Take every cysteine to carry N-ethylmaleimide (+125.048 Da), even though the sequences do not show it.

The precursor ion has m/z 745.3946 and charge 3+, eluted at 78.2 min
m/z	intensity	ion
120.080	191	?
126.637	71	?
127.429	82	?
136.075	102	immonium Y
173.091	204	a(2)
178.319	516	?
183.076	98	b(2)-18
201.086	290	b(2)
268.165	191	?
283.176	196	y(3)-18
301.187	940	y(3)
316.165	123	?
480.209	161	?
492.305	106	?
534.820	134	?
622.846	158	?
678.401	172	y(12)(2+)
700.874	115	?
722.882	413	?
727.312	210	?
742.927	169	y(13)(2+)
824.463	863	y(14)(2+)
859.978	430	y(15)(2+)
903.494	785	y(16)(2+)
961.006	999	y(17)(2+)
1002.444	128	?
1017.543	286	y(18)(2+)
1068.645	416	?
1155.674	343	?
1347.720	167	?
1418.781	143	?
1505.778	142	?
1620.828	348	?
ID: EAIDSAYEYLVRPVEVVPGK 90%
Modifications: none
Bonds covered: 8 of 19
Measured neutral mass: 2233.162 Da
Residues the ladder does not order: E1-A2, Y9-V17, P18-K20

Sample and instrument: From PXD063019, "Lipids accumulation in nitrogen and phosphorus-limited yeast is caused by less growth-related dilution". Species in the dataset: Yarrowia lipolytica and Rhodotorula toruloides. Conditions of this sample: strain: IFO0880; material: cells; method: label-free data-dependent acquisition, Orbitrap Fusion Lumos. Digestion: trypsin. MS/MS fragmentation: HCD.